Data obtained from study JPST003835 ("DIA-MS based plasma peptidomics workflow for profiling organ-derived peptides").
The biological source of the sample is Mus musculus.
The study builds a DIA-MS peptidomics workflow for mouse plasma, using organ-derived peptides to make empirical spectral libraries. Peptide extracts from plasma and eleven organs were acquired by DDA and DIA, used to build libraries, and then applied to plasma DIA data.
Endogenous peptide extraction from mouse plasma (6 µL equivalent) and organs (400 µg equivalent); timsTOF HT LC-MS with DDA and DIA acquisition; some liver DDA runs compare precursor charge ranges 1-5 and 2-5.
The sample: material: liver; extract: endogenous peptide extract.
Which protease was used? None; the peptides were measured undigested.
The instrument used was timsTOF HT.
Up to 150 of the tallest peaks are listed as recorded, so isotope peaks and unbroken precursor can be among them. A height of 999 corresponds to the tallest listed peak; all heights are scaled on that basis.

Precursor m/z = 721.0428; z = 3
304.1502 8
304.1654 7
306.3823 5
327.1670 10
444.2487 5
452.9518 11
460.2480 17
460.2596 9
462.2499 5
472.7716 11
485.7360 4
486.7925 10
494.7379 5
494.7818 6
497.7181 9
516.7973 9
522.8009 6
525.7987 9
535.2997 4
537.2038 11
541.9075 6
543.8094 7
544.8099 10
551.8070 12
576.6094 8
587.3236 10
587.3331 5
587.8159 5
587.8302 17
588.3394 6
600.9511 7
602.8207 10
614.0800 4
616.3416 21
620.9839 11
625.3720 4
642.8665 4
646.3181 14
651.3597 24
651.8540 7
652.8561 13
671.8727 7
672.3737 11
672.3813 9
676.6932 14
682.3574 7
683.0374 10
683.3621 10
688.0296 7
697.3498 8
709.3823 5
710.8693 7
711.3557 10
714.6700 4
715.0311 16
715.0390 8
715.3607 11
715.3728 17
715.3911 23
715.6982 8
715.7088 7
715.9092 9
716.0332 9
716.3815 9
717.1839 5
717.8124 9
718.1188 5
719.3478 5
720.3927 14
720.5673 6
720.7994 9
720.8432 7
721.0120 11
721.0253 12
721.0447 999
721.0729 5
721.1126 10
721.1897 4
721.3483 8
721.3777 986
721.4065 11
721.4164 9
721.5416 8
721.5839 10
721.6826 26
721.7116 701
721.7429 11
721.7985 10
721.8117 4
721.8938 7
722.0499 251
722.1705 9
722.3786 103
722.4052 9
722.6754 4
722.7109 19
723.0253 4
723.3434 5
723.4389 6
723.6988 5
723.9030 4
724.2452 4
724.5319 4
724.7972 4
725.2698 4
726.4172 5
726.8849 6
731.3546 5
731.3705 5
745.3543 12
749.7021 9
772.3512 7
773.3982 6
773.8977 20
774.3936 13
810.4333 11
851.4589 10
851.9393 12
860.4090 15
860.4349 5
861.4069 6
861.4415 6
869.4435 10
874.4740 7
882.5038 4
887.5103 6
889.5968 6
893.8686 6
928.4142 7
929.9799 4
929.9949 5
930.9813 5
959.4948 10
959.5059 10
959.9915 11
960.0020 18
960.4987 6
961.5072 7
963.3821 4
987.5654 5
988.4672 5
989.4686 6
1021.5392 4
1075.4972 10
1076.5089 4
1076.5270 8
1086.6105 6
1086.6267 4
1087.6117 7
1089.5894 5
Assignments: y3 at 304.15, y4 at 460.25, y6 at 616.34, y8 at 860.41, y9 at 988.47, y9^2 at 494.74, y10 at 1075.50, y17^2 at 930.98, y18^2 at 959.49, b6 at 672.37, b10 at 1086.61, b10^2 at 543.81, b11^2 at 587.32, b12^2 at 651.36, b14^2 at 773.40, b19^2 at 1021.54, y9-18^2 at 485.74, b10-17^2 at 535.30, precursor-18^3 at 715.04, precursor^3 at 721.04, precursor-18^3 isotope at 715.37, precursor-18^3 2nd isotope at 715.71, y8 isotope at 861.41, y18^2 isotope at 959.99, y18^2 isotope at 960.00, y18^2 2nd isotope at 960.50, y9 isotope at 989.47, y10 isotope at 1076.51, b10 isotope at 1087.61
Call: DKGDKKTITVSQDEGVRPST
Confidence: 98%
Modifications: none; Molecular formula: C89H153N27O35; Calculated monoisotopic mass: 2160.1022 Da; Intensity explained: 30%; Bonds covered: 10 of 19; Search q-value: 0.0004; Observed mass: 2160.107 Da; Order not fixed by the main ion series: D1-K2, D4-K6, T7-V10, D13-E14, G15-V16, P18-S19